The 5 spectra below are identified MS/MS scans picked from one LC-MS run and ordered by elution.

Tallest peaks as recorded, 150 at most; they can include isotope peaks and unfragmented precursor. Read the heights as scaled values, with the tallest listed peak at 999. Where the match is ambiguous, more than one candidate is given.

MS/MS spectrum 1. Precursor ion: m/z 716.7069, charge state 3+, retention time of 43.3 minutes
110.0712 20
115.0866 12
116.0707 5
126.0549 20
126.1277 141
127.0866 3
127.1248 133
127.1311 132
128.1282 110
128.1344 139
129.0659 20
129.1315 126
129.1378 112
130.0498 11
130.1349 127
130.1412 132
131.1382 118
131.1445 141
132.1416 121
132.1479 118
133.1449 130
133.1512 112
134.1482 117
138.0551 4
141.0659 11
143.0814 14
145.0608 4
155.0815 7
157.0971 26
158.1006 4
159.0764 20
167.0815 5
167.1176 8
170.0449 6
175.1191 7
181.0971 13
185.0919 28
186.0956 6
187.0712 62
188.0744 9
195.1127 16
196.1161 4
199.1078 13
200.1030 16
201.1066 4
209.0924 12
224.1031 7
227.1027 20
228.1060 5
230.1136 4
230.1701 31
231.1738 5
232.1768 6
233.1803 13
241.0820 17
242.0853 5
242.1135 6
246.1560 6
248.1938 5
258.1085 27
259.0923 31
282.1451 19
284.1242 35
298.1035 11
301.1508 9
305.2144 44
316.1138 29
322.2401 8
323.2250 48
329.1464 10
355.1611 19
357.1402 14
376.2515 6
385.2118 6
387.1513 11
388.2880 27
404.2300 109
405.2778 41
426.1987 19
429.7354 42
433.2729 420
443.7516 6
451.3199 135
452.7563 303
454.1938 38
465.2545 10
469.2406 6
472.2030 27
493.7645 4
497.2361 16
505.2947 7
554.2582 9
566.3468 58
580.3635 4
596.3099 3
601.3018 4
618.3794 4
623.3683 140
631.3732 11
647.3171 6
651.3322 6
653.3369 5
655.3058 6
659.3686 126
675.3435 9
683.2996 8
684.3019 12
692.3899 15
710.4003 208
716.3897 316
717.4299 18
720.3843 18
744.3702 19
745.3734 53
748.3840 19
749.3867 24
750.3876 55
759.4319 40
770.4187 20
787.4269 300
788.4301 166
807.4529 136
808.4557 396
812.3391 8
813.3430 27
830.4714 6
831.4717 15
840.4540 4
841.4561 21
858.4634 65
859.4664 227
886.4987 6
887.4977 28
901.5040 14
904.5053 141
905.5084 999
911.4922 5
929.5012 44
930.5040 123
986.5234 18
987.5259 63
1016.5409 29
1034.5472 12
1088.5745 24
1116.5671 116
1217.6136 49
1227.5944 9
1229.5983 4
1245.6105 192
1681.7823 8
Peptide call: [TMTpro]-QPEGAAAGEEPPSGDK[TMTpro]
Confidence in the match: 99%
Theoretical neutral mass: 2147.0992 Da | Error: -0.1 ppm | Matched intensity: 61% | From protein: Synapse-associated protein 1 (Syap1, A6K2N4) | Position in protein: 13-28 | Measured neutral mass: 2147.099 Da
Annotated peaks:
115.09	int AA-CO
126.13	reporter ion
127.12	reporter ion
127.13	reporter ion
128.13	reporter ion
128.13	reporter ion
129.07	int GA
129.13	reporter ion
129.14	reporter ion
130.13	reporter ion
130.14	reporter ion
131.14	reporter ion
131.14	reporter ion
132.14	reporter ion
132.15	reporter ion
133.14	reporter ion
133.15	reporter ion
134.15	reporter ion
143.08	int AA
145.06	int SG
157.10	int PS-CO
158.10	int PS-CO+i
159.08	int EG-CO
167.08	int PS-H2O
167.12	int PP-CO
185.09	int PS
186.10	int PS+i
187.07	int EG
188.07	int EG+i
195.11	int PP
196.12	int PP+i
199.11	int PE-CO
200.10	int GAA
201.11	int GAA+i
209.09	int PE-H2O
224.10	int PSG-H2O
227.10	int PE
228.11	int PE+i
241.08	int EE-H2O
242.09	int EE-H2O+i
242.11	int PSG
258.11	int EGA
259.09	int EE
282.15	int PPS
284.12	int PEG
298.10	int GEE-H2O
305.21	intact tag
316.11	int GEE
329.15	int EGAA
355.16	int PEGA
357.14	int PSGD
387.15	int AGEE
404.23	y5(2+)
405.28	a1
426.20	int PEGAA
433.27	b1
443.75	y6-H2O(2+)
451.32	y1
452.76	y6(2+)
454.19	int PPSGD
497.24	int PEGAAA
566.35	y2
601.30	y9-H2O(2+)
623.37	y3
631.37	a3
659.37	b3
692.39	y4-H2O
710.40	y4
745.37	y13(2+)
759.43	a5
787.43	b5
788.43	b5+i
807.45	y5
830.47	a6
840.45	b6-H2O
858.46	b6
886.50	y6-H2O
901.50	a7
904.51	y6
911.49	b7-H2O
929.50	b7
986.52	b8

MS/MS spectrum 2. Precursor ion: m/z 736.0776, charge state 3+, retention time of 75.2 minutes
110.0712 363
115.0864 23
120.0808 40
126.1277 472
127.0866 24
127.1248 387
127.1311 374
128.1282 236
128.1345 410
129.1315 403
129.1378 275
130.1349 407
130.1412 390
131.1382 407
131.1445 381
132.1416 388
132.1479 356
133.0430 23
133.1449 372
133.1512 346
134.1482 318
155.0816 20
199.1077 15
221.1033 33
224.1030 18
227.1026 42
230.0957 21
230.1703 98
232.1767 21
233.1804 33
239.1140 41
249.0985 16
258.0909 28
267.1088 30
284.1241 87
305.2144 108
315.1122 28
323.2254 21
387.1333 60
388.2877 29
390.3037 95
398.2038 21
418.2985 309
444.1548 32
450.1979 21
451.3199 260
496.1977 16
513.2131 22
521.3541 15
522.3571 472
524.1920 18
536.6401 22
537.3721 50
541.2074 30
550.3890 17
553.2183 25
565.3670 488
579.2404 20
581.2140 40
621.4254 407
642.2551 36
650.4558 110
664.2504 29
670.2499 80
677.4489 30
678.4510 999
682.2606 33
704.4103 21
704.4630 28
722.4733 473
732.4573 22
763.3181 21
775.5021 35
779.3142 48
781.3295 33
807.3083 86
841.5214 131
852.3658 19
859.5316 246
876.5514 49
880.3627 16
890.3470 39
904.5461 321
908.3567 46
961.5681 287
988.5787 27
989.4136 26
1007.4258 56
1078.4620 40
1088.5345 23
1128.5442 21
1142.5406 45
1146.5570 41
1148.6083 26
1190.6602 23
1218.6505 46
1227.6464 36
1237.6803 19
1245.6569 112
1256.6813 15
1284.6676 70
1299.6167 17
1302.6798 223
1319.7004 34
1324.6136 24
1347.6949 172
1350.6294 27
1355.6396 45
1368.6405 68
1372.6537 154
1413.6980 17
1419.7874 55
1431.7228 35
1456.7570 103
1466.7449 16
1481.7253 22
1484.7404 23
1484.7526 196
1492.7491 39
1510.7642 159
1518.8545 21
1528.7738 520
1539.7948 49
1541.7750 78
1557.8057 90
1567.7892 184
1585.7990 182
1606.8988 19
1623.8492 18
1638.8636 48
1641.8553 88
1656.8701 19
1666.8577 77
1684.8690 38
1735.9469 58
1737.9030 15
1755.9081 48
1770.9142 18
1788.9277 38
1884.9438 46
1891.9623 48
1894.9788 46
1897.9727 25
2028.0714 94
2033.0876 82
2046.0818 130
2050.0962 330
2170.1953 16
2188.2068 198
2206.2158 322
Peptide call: [TMTpro]-LFLPEGPC[Carbamidomethyl]EHTVAK[TMTpro]
Confidence in the match: 99%
Theoretical neutral mass: 2205.2113 Da | Error: -0.2 ppm | Matched intensity: 83% | Measured neutral mass: 2205.211 Da
Annotated peaks:
110.07	imm H
120.08	imm F
126.13	reporter ion
127.09	int GP-CO
127.12	reporter ion
127.13	reporter ion
128.13	reporter ion
128.13	reporter ion
129.13	reporter ion
129.14	reporter ion
130.13	reporter ion
130.14	reporter ion
131.14	reporter ion
131.14	reporter ion
132.14	reporter ion
132.15	reporter ion
133.04	imm C(cam)
133.14	reporter ion
133.15	reporter ion
134.15	reporter ion
155.08	int GP
199.11	int PE-CO
221.10	int HT-H2O
227.10	int PE
230.10	int PC[Carbamidomethyl]-CO
239.11	int HT
249.10	int EH-H2O
258.09	int PC[Carbamidomethyl]
267.11	int EH
284.12	int PEG
305.21	intact tag
315.11	int GPC[Carbamidomethyl]
387.13	int PC[Carbamidomethyl]E
390.30	a1
418.30	b1
444.15	int EGPC[Carbamidomethyl]
451.32	y1
522.36	y2
524.19	int PC[Carbamidomethyl]EH
537.37	a2
541.21	int PEGPC[Carbamidomethyl]
565.37	b2
621.43	y3
650.46	a3
670.25	int PEGPC[Carbamidomethyl]E
678.45	b3
704.46	y4-H2O
722.47	y4
775.50	b4
841.52	y5-H2O
859.53	y5
876.55	a5
904.55	b5
961.57	b6
988.58	y6
1148.61	y7
1190.66	a8
1218.65	b8
1227.65	y8-H2O
1245.66	y8
1284.67	y9-H2O
1302.68	y9
1319.70	a9
1347.69	b9
1431.72	y10
1456.76	a10
1466.74	b10-H2O
1484.75	b10
1510.76	y11-H2O
1528.77	y11
1557.81	a11
1567.79	b11-H2O
1585.80	b11
1623.85	y12-H2O
1641.86	y12
1656.87	a12
1666.86	b12-H2O
1684.87	b12
1737.90	b13-H2O
1755.91	b13
1770.91	y13-H2O
1788.93	y13
2206.22	precursor

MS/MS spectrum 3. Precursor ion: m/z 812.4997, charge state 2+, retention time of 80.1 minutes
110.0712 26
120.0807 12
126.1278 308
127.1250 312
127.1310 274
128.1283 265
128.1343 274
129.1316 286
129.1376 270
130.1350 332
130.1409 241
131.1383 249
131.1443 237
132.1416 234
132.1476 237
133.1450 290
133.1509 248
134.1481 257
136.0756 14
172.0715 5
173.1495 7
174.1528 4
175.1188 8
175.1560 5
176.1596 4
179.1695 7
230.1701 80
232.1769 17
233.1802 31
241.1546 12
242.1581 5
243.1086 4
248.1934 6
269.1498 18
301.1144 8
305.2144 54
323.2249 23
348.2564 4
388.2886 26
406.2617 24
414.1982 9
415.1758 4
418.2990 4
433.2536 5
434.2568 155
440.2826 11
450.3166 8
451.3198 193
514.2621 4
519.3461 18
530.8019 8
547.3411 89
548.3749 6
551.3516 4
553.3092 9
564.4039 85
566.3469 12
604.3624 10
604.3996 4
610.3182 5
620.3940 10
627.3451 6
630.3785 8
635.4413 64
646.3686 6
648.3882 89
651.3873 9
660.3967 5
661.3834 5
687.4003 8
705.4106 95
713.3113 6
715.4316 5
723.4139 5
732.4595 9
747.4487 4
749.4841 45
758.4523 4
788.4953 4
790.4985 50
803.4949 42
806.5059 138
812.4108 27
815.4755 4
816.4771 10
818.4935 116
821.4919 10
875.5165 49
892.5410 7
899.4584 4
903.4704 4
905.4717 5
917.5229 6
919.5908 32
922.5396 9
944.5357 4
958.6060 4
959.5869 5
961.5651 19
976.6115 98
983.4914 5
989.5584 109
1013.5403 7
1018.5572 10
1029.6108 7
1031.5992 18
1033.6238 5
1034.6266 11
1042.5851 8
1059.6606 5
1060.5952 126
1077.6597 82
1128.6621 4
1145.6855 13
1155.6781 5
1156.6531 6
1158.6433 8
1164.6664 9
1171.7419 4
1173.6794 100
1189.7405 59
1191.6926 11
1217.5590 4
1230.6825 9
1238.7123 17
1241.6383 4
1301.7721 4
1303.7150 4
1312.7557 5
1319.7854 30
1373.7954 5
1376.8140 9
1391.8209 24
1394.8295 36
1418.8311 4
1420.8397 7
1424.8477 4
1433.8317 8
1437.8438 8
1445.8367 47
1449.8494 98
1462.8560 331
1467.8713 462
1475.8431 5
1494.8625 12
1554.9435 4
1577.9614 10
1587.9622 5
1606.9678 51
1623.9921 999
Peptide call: [TMTpro]-ELTGLGNALK[TMTpro]
Confidence in the match: 99%
Theoretical neutral mass: 1622.9853 Da | Error: -0.2 ppm | Matched intensity: 79% | From protein: Very long-chain specific acyl-CoA dehydrogenase, mitochondrial (Acadvl, P45953) | Position in protein: 483-492 | Measured neutral mass: 1622.985 Da
Annotated peaks:
126.13	reporter ion
127.13	reporter ion
127.13	reporter ion
128.13	reporter ion
128.13	reporter ion
129.13	reporter ion
129.14	reporter ion
130.14	reporter ion
130.14	reporter ion
131.14	reporter ion
131.14	reporter ion
132.14	reporter ion
132.15	reporter ion
133.15	reporter ion
133.15	reporter ion
134.15	reporter ion
243.11	int GNA
305.21	intact tag
406.26	a1
434.26	b1
451.32	y1
519.35	a2
547.34	b2
564.40	y2
620.39	a3
630.38	b3-H2O
635.44	y3
648.39	b3
687.40	b4-H2O
705.41	b4
732.46	y4-NH3
749.48	y4
790.50	a5
803.49	precursor-H2O(2+)
806.51	y5
818.49	b5
875.52	b6
919.59	y6
959.59	y7-NH3
961.57	a7
976.61	y7
989.56	b7
1042.59	b8-H2O
1060.60	b8
1077.66	y8
1145.69	a9
1155.68	b9-H2O
1156.65	b9-NH3
1173.68	b9
1623.99	precursor

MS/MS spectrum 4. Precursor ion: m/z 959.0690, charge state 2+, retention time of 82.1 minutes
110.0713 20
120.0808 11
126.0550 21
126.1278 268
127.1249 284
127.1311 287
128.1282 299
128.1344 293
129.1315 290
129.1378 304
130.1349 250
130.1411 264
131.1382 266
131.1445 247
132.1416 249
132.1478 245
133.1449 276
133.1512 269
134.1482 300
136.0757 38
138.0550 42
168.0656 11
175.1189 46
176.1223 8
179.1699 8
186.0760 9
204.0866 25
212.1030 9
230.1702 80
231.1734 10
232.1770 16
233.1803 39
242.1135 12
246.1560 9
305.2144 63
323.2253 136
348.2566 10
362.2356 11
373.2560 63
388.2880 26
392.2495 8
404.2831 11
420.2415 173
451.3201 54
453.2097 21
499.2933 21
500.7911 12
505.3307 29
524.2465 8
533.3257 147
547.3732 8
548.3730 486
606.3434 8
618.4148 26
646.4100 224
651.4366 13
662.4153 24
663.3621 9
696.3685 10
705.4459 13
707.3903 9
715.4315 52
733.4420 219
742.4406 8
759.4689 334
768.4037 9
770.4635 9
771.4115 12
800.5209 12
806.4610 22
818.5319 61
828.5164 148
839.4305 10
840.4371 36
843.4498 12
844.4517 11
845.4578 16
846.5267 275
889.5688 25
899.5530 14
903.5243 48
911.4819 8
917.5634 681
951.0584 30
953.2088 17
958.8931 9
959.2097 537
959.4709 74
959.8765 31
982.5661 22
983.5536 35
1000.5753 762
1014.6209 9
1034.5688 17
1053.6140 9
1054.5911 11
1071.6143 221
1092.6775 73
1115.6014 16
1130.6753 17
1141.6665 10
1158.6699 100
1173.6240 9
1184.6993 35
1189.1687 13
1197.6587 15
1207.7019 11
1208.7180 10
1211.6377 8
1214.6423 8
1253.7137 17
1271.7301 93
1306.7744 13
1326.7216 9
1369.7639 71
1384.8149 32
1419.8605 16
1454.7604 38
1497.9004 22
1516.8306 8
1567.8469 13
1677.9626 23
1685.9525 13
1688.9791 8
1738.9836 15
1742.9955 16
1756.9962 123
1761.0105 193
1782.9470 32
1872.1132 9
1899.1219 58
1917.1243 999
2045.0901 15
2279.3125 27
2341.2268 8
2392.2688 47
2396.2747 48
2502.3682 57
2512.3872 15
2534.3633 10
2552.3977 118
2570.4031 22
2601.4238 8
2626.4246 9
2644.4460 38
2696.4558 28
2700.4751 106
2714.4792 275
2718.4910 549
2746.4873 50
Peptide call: [TMTpro]-DIISLAPGSPNPK[TMTpro]
Confidence in the match: 99%
Theoretical neutral mass: 1916.1228 Da | Error: +0.3 ppm | Matched intensity: 72% | From protein: Kynurenine/alpha-aminoadipate aminotransferase, mitochondrial (Aadat, Q64602) | Position in protein: 32-44 | Measured neutral mass: 1916.123 Da
Annotated peaks:
126.13	reporter ion
127.12	reporter ion
127.13	reporter ion
128.13	reporter ion
128.13	reporter ion
129.13	reporter ion
129.14	reporter ion
130.13	reporter ion
130.14	reporter ion
131.14	reporter ion
131.14	reporter ion
132.14	reporter ion
132.15	reporter ion
133.14	reporter ion
133.15	reporter ion
134.15	reporter ion
212.10	int PN
242.11	int PGS
305.21	intact tag
392.25	a1
420.24	b1
451.32	y1
453.21	int PGSPN
500.79	y7(2+)
505.33	a2
533.33	b2
548.37	y2
618.41	a3
646.41	b3
662.42	y3
705.45	a4
715.43	b4-H2O
733.44	b4
742.44	y4-NH3
759.47	y4
818.53	a5
828.52	b5-H2O
846.53	b5
889.57	a6
899.55	b6-H2O
903.52	y6
917.56	b6
982.57	y7-H2O
983.55	y7-NH3
1000.58	y7
1014.62	b7
1054.59	y8-NH3
1071.61	y8
1130.68	a9
1158.67	b9
1184.70	y9
1253.71	y10-H2O
1271.73	y10
1369.76	b11
1384.81	y11
1497.90	y12
1917.12	precursor

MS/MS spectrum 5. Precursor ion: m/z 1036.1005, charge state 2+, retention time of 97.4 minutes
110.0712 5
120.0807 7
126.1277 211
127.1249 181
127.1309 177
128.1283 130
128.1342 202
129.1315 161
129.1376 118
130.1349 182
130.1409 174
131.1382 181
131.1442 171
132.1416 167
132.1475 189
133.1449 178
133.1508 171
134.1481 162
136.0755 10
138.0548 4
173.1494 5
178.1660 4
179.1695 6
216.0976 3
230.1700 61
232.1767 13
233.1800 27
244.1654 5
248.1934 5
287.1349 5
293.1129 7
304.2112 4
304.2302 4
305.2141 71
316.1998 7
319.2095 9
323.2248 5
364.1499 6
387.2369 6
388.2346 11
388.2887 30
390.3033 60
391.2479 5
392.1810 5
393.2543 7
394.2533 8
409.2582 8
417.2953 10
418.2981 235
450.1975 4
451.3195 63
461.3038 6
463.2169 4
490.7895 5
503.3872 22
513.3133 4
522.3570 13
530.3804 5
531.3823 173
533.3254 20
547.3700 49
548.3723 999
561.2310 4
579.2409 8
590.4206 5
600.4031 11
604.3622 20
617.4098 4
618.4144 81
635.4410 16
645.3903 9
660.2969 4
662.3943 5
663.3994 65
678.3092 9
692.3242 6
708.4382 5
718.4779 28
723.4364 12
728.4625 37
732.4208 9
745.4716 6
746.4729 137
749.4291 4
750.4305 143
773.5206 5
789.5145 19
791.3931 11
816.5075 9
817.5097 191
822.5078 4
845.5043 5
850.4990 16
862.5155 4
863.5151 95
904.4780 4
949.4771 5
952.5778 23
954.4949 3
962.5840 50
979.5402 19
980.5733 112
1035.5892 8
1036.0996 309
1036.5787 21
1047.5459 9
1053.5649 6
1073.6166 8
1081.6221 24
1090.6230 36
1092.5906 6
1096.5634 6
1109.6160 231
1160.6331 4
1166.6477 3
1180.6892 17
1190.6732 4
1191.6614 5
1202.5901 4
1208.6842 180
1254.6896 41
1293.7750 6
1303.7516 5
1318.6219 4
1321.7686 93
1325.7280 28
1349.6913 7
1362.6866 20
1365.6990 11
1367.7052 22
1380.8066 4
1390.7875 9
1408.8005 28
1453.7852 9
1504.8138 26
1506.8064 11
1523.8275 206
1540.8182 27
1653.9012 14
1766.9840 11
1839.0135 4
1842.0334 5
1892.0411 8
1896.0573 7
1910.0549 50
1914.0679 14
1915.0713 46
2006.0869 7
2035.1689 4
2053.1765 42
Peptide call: [TMTpro]-LISQAYEVLSDPK[TMTpro]
Confidence in the match: 99%
Theoretical neutral mass: 2070.1858 Da | Error: +0.3 ppm | Matched intensity: 88% | From protein: DnaJ (Hsp40) homolog, subfamily A, member 4 (Dnaja4, Q4QR73) | Position in protein: 205-217 | Measured neutral mass: 2070.186 Da
Annotated peaks:
126.13	reporter ion
127.12	reporter ion
127.13	reporter ion
128.13	reporter ion
128.13	reporter ion
129.13	reporter ion
129.14	reporter ion
130.13	reporter ion
130.14	reporter ion
131.14	reporter ion
131.14	reporter ion
132.14	reporter ion
132.15	reporter ion
133.14	reporter ion
133.15	reporter ion
134.15	reporter ion
136.08	imm Y
216.10	int SQ
287.13	int SQA
293.11	int YE
305.21	intact tag
364.15	int AYE
390.30	a1
392.18	int YEV
418.30	b1
450.20	int SQAY
451.32	y1
463.22	int AYEV
503.39	a2
531.38	b2
548.37	y2
590.42	a3
600.40	b3-H2O
618.41	b3
645.39	y3-H2O
663.40	y3
718.48	a4
728.46	b4-H2O
732.42	y4-H2O
746.47	b4
750.43	y4
789.51	a5
817.51	b5
845.50	y5-H2O
863.52	y5
952.58	a6
962.58	y6
980.57	b6
1036.10	precursor(2+)
1073.62	y7-H2O
1081.62	a7
1092.59	b7-NH3
1109.62	b7
1180.69	a8
1190.67	b8-H2O
1191.66	b8-NH3
1208.68	b8
1254.69	y8
1293.78	a9
1303.75	b9-H2O
1321.77	b9
1325.73	y9
1380.81	a10
1390.79	b10-H2O
1408.80	b10
1453.79	y10
1506.81	b11-NH3
1523.83	b11
1540.82	y11
1653.90	y12

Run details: The sample originates from Rattus norvegicus. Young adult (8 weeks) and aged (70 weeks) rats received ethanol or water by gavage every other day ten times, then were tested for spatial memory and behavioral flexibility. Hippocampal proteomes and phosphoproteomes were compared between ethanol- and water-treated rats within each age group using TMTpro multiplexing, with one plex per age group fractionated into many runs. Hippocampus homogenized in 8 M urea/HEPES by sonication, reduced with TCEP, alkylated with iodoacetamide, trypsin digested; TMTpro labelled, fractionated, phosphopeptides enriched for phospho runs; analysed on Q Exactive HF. Sample conditions: material: hippocampus; time: young adult (8 weeks old at start); tmt mix: ethanol gavage and water gavage rats; fraction: 9. Enzyme: trypsin. Acquired on Q Exactive HF.